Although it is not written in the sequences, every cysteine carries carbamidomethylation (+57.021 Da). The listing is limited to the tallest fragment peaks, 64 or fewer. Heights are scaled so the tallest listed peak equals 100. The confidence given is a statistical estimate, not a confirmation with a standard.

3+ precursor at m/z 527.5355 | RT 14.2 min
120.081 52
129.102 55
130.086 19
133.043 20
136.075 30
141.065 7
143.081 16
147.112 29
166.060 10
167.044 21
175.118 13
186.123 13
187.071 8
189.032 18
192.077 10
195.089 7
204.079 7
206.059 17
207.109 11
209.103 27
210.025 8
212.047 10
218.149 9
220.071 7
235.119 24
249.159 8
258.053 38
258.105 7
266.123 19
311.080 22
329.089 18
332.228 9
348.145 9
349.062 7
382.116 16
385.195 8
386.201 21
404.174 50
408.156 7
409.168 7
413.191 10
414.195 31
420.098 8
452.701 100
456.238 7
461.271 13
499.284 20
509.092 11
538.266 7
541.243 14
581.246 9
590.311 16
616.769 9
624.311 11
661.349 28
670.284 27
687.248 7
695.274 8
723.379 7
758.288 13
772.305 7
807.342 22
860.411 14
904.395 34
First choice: (fo)-CCAAADPHECYAK
Confidence: strong, 90%
Modified residues: formylation on the N-terminus | Mass error: -0.5 ppm | Cleavages seen: 9 of 12 | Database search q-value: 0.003 | From protein: Albumin (ALB, P02768) | Position in protein: 384-396 | Protein's organism: Homo sapiens
Interpreted peaks: 147.112 [y1], 218.149 [y2], 541.243 [y4], 670.284 [y5], 807.342 [y6], 404.174 [y6++], 904.395 [y7], 452.701 [y7++], 581.246 [y10++], 616.769 [y11++], 189.032 [b1], 349.062 [b2], 420.098 [b3], 129.102 [y1-H2O], 130.086 [y1-NH3], 687.248 [internal PHECY], 758.288 [internal PHECYA], 133.043 [immonium C(cam)], 136.075 [immonium Y]

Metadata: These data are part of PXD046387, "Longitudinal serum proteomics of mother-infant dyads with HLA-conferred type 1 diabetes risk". The sample material stems from Homo sapiens. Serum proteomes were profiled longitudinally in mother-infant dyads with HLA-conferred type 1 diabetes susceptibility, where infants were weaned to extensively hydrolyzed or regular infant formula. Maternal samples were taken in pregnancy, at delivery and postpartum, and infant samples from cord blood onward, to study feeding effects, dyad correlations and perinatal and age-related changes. Serum diluted in 8 M urea, reduced (DTT), alkylated (IAA), trypsin digested, SepPak desalted; 500 ng on EASY-nLC 1200 with 40 cm C18 column, Q Exactive HF, data-dependent top-15 HCD. Conditions of this sample: material: cord blood serum; clinical group: HLA-conferred type 1 diabetes risk; time: birth. Protein cleavage by trypsin. Mass spectrometer Q Exactive HF, fragmentation HCD.